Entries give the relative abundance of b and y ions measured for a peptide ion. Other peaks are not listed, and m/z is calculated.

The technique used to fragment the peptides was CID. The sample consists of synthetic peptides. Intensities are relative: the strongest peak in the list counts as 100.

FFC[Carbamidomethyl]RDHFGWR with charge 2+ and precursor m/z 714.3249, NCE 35
361.198:2.0 "y2"
418.220:6.0 "y3"
432.185:1.0 "b6++"
455.175:3.0 "b3"
487.241:3.0 "y7++"
505.719:2.0 "b7++"
534.229:5.0 "b8++"
565.288:8.0 "y4"
567.257:4.0 "y8++"
611.276:10.0 "b4"
627.269:8.0 "b9++"
640.791:3.0 "y9++"
702.347:100.0 "y5"
726.303:79.0 "b5"
817.374:10.0 "y6"
863.362:7.0 "b6"
1010.430:4.0 "b7"
1067.452:5.0 "b8"
1253.531:10.0 "b9"

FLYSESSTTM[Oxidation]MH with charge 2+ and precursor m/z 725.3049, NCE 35
261.160:21.0 "b2"
287.117:6.0 "y2"
362.144:4.0 "y6++"
405.660:1.0 "y7++"
424.223:17.0 "b3"
434.153:12.0 "y3"
511.255:10.0 "b4"
513.697:8.0 "y9++"
535.200:29.0 "y4"
595.229:99.0 "y10++"
636.248:30.0 "y5"
640.298:26.0 "b5"
651.771:10.0 "y11++"
810.312:100.0 "y7"
814.362:5.0 "b7"
915.409:6.0 "b8"
939.355:34.0 "y8"
1016.457:2.0 "b9"
1026.387:72.0 "y9"
1163.493:3.0 "b10"
1189.450:62.0 "y10"
1294.533:18.0 "b11"
1302.534:2.0 "y11"

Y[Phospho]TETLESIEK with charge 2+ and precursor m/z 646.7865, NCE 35
276.155:11.0 "y2"
303.161:2.0 "y5++"
345.085:34.0 "b2"
359.703:7.0 "y6++"
389.239:9.0 "y3"
410.227:2.0 "y7++"
474.127:16.0 "b3"
474.748:11.0 "y8++"
476.271:45.0 "y4"
525.272:17.0 "y9++"
575.175:28.0 "b4"
605.314:100.0 "y5"
688.259:34.0 "b5"
718.398:41.0 "y6"
817.302:25.0 "b6"
819.446:63.0 "y7"
904.334:7.0 "b7"
948.488:41.0 "y8"
1017.418:13.0 "b8"
1049.536:22.0 "y9"
1146.460:16.0 "b9"

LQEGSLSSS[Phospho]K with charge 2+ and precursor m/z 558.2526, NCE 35
242.150:70.0 "b2"
314.111:2.0 "y2"
371.193:26.0 "b3"
373.160:2.0 "y7++"
401.143:7.0 "y3"
428.214:3.0 "b4"
437.681:1.0 "y8++"
488.175:22.0 "y4"
501.711:25.0 "y9++"
515.246:4.0 "b5"
601.259:10.0 "y5"
628.330:10.0 "b6"
688.291:7.0 "y6"
715.362:6.0 "b7"
745.313:49.0 "y7"
802.394:1.0 "b8"
874.355:100.0 "y8"
969.392:2.0 "b9"

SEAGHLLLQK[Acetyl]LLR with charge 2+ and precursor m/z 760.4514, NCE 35
288.203:6.0 "y2"
401.287:9.0 "y3"
482.199:22.0 "b5"
519.855:3.0 "y8++"
560.311:3.0 "b10++"
571.393:19.0 "y4"
588.385:22.0 "y9++"
595.283:35.0 "b6"
616.896:14.0 "y10++"
652.414:42.0 "y11++"
699.451:36.0 "y5"
708.367:30.0 "b7"
716.935:5.0 "y12++"
812.535:63.0 "y6"
821.452:19.0 "b8"
925.619:100.0 "y7"
949.510:12.0 "b9"
1038.703:67.0 "y8"
1119.616:8.0 "b10"
1175.762:5.0 "y9"
1232.784:16.0 "y10"
1303.821:2.0 "y11"
1345.784:14.0 "b12"

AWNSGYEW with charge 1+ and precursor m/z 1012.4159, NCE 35
334.140:2.8 "y2"
372.167:4.2 "b3"
459.199:5.6 "b4"
497.203:2.8 "y3"
516.220:8.3 "b5"
554.225:4.2 "y4"
641.257:23.6 "y5"
679.283:52.8 "b6"
755.299:48.6 "y6"
808.326:100.0 "b7"
941.379:2.8 "y7"

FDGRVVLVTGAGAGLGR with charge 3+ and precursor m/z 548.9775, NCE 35
175.119:2.0 "y1"
232.140:11.0 "y2"
263.103:1.0 "b2"
265.656:1.0 "y6++"
301.174:3.0 "y7++"
329.685:6.0 "y8++"
345.224:16.0 "y3"
380.209:17.0 "y9++"
394.227:4.0 "b7++"
402.246:72.0 "y4"
429.743:13.0 "y10++"
443.761:15.0 "b8++"
473.283:33.0 "y5"
476.225:2.0 "b4"
486.285:4.0 "y11++"
494.285:45.0 "b9++"
522.795:29.0 "b10++"
530.305:86.0 "y6"
535.819:7.0 "y12++"
558.314:16.0 "b11++"
575.294:2.0 "b5"
586.825:21.0 "b12++"
601.342:27.0 "y7"
622.343:100.0 "b13++"
650.854:27.0 "b14++"
658.363:44.0 "y8"
663.404:1.0 "y14++"
674.362:5.0 "b6"
691.915:2.0 "y15++"
707.396:31.0 "b15++"
735.907:15.0 "b16++"
759.411:20.0 "y9"
787.446:7.0 "b7"
858.479:2.0 "y10"
886.515:14.0 "b8"
987.562:4.0 "b9"
1044.584:1.0 "b10"

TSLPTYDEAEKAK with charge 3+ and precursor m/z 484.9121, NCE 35
189.087:4.0 "b2"
302.171:1.0 "b3"
527.756:2.0 "y9++"
576.283:100.0 "y10++"
632.825:38.0 "y11++"
676.341:13.0 "y12++"

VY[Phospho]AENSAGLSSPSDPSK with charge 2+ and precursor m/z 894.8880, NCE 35
331.198:27.0 "y3"
343.105:15.0 "b2"
414.142:13.0 "b3"
446.225:4.0 "y4"
533.257:2.0 "y5"
543.185:15.0 "b4"
630.309:82.0 "y6"
657.228:15.0 "b5"
717.341:69.0 "y7"
723.839:1.0 "y15++"
744.260:12.0 "b6"
804.373:100.0 "y8"
815.297:22.0 "b7"
845.354:14.0 "y16++"
872.319:7.0 "b8"
917.457:15.0 "y9"
974.479:92.0 "y10"
985.403:40.0 "b9"
1045.516:32.0 "y11"
1072.435:22.0 "b10"
1132.548:35.0 "y12"
1159.467:16.0 "b11"
1246.591:29.0 "y13"
1343.552:3.0 "b13"
1375.634:10.0 "y14"
1446.671:25.0 "y15"
1458.578:35.0 "b14"
1642.663:3.0 "b16"

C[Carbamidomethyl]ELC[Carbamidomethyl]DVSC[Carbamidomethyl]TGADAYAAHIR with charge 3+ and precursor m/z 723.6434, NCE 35
248.653:3.0 "y4++"
284.172:2.0 "y5++"
288.203:6.0 "y2"
290.081:10.0 "b2"
365.703:2.0 "y6++"
401.222:6.0 "y7++"
403.165:17.0 "b3"
425.262:9.0 "y3"
458.735:6.0 "y8++"
494.254:2.0 "y9++"
496.299:17.0 "y4"
522.765:10.0 "y10++"
563.195:8.0 "b4"
567.336:23.0 "y5"
573.289:7.0 "y11++"
653.304:16.0 "y12++"
678.222:12.0 "b5"
696.820:50.0 "y13++"
730.399:11.0 "y6"
746.354:22.0 "y14++"
777.291:13.0 "b6"
801.437:13.0 "y7"
803.868:47.0 "y15++"
864.323:4.0 "b7"
883.883:93.0 "y16++"
916.464:16.0 "y8"
940.425:100.0 "y17++"
941.364:35.0 "b17++"
987.501:5.0 "y9"
997.906:4.0 "b18++"
1004.946:4.0 "y18++"
1024.353:3.0 "b8"
1044.522:15.0 "y10"
1145.570:4.0 "y11"

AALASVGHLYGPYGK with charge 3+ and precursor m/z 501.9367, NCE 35
256.166:6.0 "b3"
327.203:4.0 "b4"
467.743:1.0 "y8++"
521.272:2.0 "y5"
545.788:6.0 "y10++"
589.304:45.0 "y11++"
624.822:64.0 "y12++"
681.364:100.0 "y13++"
684.335:2.0 "y6"
716.883:5.0 "y14++"

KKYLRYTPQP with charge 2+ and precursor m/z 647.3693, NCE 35
257.197:1.0 "b2"
341.182:4.0 "y3"
519.274:2.0 "y8++"
525.808:7.0 "b8++"
533.345:2.0 "b4"
583.322:21.0 "y9++"
589.838:100.0 "b9++"
605.293:4.0 "y5"
689.446:2.0 "b5"
761.394:1.0 "y6"
852.509:1.0 "b6"
874.478:3.0 "y7"
953.557:8.0 "b7"
1037.542:9.0 "y8"
1050.609:4.0 "b8"
1165.636:3.0 "y9"
1178.668:4.0 "b9"

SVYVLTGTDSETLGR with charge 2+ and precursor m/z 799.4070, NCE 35
232.140:5.0 "y2"
345.224:6.0 "y3"
350.171:16.0 "b3"
446.272:16.0 "y4"
449.239:21.0 "b4"
562.324:20.0 "b5"
575.315:11.0 "y5"
624.825:3.0 "y12++"
662.347:16.0 "y6"
663.371:33.0 "b6"
706.357:30.0 "y13++"
720.393:6.0 "b7"
777.374:27.0 "y7"
821.440:6.0 "b8"
878.421:30.0 "y8"
935.443:100.0 "y9"
936.467:41.0 "b9"
1023.499:5.0 "b10"
1036.491:77.0 "y10"
1149.575:37.0 "y11"
1152.542:7.0 "b11"
1248.643:9.0 "y12"
1253.590:5.0 "b12"
1366.674:9.0 "b13"
1411.706:2.0 "y13"
1423.695:3.0 "b14"